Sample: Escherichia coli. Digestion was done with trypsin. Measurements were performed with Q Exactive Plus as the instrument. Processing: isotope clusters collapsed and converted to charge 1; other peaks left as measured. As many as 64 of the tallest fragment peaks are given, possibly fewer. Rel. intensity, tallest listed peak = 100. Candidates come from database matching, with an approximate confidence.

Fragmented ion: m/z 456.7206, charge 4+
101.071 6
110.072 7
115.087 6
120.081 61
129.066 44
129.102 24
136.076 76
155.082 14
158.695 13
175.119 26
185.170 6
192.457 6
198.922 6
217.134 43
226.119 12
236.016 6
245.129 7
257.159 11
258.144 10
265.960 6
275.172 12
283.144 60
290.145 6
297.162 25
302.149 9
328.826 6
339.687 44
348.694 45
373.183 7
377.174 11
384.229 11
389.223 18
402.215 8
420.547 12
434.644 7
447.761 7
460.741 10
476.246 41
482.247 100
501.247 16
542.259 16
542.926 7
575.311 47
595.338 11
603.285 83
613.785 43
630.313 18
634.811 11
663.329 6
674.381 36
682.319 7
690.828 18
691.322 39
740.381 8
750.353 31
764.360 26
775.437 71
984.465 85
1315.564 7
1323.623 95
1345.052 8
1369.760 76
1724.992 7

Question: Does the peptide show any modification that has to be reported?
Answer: Yes, specifically oxidation on M12.

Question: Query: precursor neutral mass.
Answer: Multiplying (m/z − 1.00728) by 4 gives a neutral mass of 1822.853 Da.

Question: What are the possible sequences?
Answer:
1. AGAPFGPGANPM[Oxidation]HGRDQK | 99%

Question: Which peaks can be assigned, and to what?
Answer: y12 at 1323.623, y8 at 984.465, immonium F at 120.081, b2 at 129.066, y11(2+) at 613.785, y14(2+) at 764.360, y1-18 at 129.102, y13(2+) at 690.828, y15(3+) at 542.259, b6 at 501.247, int GAP at 226.119, y2 at 275.172, y2-18 at 257.159, y2-17 at 258.144, int PFG at 302.149, y6 at 740.381, immonium H at 110.072, y13-17(2+) at 682.319, y8(3+) at 328.826, a2 at 101.071

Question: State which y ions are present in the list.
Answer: y2, y6, y8, y11, y12, y13, y14 and y15.

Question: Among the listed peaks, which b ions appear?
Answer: b2 and b6.